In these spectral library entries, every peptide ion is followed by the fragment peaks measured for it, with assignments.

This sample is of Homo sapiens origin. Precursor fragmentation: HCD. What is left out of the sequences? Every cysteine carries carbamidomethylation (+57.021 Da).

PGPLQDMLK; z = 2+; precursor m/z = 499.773
119.429	43	?
127.087	85	a2+
129.103	55	y1-H2O+
130.087	84	y1-NH3+
147.113	316	y1+
155.082	343	b2+
156.874	52	?
183.150	67	?
189.271	52	?
208.547	63	?
243.638	71	?
254.640	69	?
260.200	103	y2+
277.059	90	?
314.760	71	?
382.248	96	?
391.241	161	y3+
413.974	78	?
422.735	523	y7++
440.932	85	?
454.231	115	internal PLQD
608.305	128	b6+
630.462	102	?
634.323	335	y5+
747.410	174	y6+
785.790	96	?
844.466	520	y7+
901.486	999	y8+
Conf.: very strong

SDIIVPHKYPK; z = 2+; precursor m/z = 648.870
129.102	771	y1-H2O+
130.086	89	y1-NH3+
136.075	156	immonium Y
141.102	88	?
147.113	187	y1+
175.071	62	a2+
175.119	212	?
185.165	65	?
199.180	98	internal II-CO
201.123	76	?
203.066	133	b2+
218.149	125	?
226.118	86	?
226.155	98	y2-H2O+
227.174	96	internal II
235.118	229	internal PH
240.134	78	?
244.165	270	y2+
258.144	69	?
266.161	166	internal HK
316.150	999	b3+
363.213	251	internal PHK
385.221	109	y6++
401.239	75	a4+
407.227	127	y3+
429.233	144	b4+
457.218	124	?
508.266	138	?
526.276	526	internal PHKY
535.323	147	y4+
585.334	467	?
605.327	84	?
607.335	75	?
625.342	123	?
631.305	128	?
672.384	63	y5+
738.430	87	?
769.434	574	y6+
868.505	154	y7+
981.588	123	y8+
Conf.: very strong

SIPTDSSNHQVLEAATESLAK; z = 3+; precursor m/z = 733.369
128.107	54	?
129.102	61	y1-H2O+
136.076	153	?
147.113	83	y1+
167.093	49	?
171.113	132	internal PT-CO
173.128	999	a2+
199.108	122	internal PT
201.123	165	b2+
218.150	92	y2+
314.135	62	internal PTD
378.667	58	?
418.265	95	y4+
420.185	48	?
434.183	299	?
469.720	71	?
483.717	244	?
540.259	76	?
604.780	79	?
640.298	67	?
648.356	116	y6+
666.664	107	y19+++
684.348	48	?
719.394	149	y7+
739.300	88	?
790.430	198	y8+
842.928	54	y16++
856.394	67	?
862.415	109	?
867.359	64	?
900.442	151	y17++
919.472	213	y9+
942.458	52	y18-NH3++
950.965	183	y18++
966.426	79	?
990.983	81	b19++
999.491	478	y19++
1032.556	232	y10+
1131.626	126	y11+
1208.555	48	?
Conf.: very strong